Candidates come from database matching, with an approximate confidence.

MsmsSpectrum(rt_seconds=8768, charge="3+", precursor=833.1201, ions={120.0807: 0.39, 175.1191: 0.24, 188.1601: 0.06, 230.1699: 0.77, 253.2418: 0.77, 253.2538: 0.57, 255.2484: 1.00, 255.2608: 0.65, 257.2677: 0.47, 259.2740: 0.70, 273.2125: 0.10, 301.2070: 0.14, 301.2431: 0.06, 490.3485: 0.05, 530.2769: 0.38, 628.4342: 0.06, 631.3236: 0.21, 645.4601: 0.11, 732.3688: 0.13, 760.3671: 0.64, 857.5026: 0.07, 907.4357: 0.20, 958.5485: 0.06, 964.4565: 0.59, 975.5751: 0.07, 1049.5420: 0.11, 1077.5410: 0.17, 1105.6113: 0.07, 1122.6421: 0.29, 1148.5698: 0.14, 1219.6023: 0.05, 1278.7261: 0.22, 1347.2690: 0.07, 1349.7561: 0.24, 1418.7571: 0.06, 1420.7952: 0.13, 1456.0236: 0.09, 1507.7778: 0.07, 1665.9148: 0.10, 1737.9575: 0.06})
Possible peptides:
1. [+229.1629]-ANDTEFGLAAGVFTNDLK[+229.1629]R: 99%
Chemical formula: C105[13C]8H179N27[15N]2O34 | Monoisotopic mass: 2496.3378 Da | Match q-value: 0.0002 | Measured neutral mass: 2496.338 Da
Labelled peaks: 230.17 cleaved tag, 760.37 b5+, 964.46 b7+, 120.08 imm(F), 530.28 b3+, 1122.64 y7+, 1349.76 y10+, 175.12 y1+, 1278.73 y9+, 631.32 b4+, 907.44 b6+, 1077.54 b8+, 1148.57 b9+, 301.21 b1+, 732.37 a5+, 1420.80 y11+, 645.46 y3+, 1049.54 a8+, 273.21 a1+, 975.58 y6+, 1105.61 y7-NH3+, 857.50 y5-NH3+, 958.55 y6-NH3+, 628.43 y3-NH3+, 1219.60 b10+

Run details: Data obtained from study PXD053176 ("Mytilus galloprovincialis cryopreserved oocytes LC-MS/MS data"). The sample was sourced from Mytilus galloprovincialis. Recorded for this sample: material: oocytes; multiplexed conditions: seawater control, DMSO 1.5 M, ethylene glycol 1.5 M, each cryoprotectant with flash freezing or monitored slow freezing; fraction: 6. Digestion protease: trypsin. MS used: LTQ Orbitrap Elite.